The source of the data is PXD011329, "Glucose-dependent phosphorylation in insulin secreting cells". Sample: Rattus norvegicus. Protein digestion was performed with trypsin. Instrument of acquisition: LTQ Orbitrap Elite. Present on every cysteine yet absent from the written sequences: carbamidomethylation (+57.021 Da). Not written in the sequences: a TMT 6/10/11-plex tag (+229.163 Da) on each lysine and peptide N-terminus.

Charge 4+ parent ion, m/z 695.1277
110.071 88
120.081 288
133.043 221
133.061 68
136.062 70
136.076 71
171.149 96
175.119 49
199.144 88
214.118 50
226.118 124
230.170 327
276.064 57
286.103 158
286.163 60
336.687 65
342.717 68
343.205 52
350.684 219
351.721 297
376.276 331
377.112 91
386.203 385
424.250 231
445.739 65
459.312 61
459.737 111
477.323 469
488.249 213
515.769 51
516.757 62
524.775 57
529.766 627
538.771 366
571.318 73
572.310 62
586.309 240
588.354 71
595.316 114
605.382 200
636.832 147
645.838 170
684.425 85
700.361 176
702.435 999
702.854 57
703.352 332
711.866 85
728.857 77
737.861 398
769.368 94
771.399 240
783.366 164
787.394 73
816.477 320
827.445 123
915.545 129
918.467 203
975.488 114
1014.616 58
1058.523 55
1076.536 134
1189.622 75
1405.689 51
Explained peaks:
* 110.071 = imm(H)
* 120.081 = imm(F)
* 133.043 = imm(C(cam))
* 171.149 = internal VV-CO
* 199.144 = internal VV
* 214.118 = internal VN
* 226.118 = internal PQ
* 230.170 = whole tag
* 276.064 = internal DC
* 286.163 = b3²⁺
* 342.717 = y4-H2O²⁺
* 343.205 = y4-NH3²⁺
* 350.684 = b4²⁺
* 351.721 = y4²⁺
* 376.276 = y1
* 377.112 = internal TDC
* 386.203 = b5²⁺
* 424.250 = b2
* 459.312 = y2-H2O
* 459.737 = b6²⁺
* 477.323 = y2
* 488.249 = b7²⁺
* 529.766 = b8-H2O²⁺
* 538.771 = b8²⁺
* 571.318 = b3
* 586.309 = b9-H2O²⁺
* 588.354 = y3-NH3
* 595.316 = b9²⁺
* 605.382 = y3
* 636.832 = b10-H2O²⁺
* 645.838 = b10²⁺
* 684.425 = y4-H2O
* 700.361 = b4
* 702.435 = y4
* 703.352 = b11²⁺
* 771.399 = b5
* 783.366 = b12²⁺
* 816.477 = y5
* 915.545 = y6
* 918.467 = b6
* 975.488 = b7
* 1014.616 = y7
* 1058.523 = b8-H2O
* 1076.536 = b8
* 1189.622 = b9
* 1405.689 = b11
Peptide candidates:
1. GHFEAFGTLTDCVVVVNPQTK 99%
Molecular formula: C119[13C]8H199N29[15N]2O36S; Monoisotopic mass: 2776.4624 Da; From protein: Heterogeneous nuclear ribonucleoprotein A0 (Hnrnpa0, A0ABK0LU98); Organism: Rattus norvegicus; Neutral mass: 2776.482 Da